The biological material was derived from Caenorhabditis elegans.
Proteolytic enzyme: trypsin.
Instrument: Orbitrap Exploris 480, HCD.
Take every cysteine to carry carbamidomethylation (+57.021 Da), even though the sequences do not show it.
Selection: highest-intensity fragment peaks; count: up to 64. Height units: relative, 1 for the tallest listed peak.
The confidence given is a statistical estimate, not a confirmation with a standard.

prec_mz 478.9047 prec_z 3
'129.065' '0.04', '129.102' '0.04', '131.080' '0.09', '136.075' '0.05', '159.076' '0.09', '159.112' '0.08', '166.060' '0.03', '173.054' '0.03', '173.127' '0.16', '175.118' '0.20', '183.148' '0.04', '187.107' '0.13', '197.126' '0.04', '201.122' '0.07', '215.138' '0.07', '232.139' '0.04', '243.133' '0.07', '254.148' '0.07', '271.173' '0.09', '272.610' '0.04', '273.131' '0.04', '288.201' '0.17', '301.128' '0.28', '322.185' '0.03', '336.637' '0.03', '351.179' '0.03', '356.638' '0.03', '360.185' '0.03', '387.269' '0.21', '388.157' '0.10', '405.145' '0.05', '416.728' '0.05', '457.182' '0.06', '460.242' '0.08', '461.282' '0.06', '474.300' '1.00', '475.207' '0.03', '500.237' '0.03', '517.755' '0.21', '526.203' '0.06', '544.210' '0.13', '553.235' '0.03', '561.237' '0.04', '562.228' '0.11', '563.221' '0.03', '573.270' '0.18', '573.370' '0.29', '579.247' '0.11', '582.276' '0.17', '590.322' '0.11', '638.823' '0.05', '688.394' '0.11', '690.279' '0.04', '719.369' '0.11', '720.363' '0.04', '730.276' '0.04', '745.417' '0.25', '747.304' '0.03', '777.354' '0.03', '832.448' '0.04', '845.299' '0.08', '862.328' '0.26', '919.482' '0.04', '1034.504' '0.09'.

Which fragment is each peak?
mz,ion
175.118,y1
288.201,y2
387.269,y3
474.300,y4
573.370,y5
688.394,y6
745.417,y7
301.128,b2
388.157,b3
562.228,b5
690.279,b6
747.304,b7
862.328,b8
271.173,y2-NH3
457.182,b4-H2O
544.210,b5-H2O
272.610,b5-H2O^2
336.637,b6-H2O^2
730.276,b7-NH3
845.299,b8-NH3
273.131,a2
159.112,int VS-CO
173.054,int GD
187.107,int VS
136.075,Y immonium

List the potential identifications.
YHSSSQGDVSVIR
Confidence in the match: 99%
Alternatives: none close

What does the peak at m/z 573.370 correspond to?
At m/z 573.370 the ion is y5, which denotes the last 5 residues (VSVIR), charge 1+.

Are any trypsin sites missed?
Missed sites: 0.

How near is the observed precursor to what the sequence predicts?
By calculation the m/z is 478.9039, which means an error of +1.6 ppm.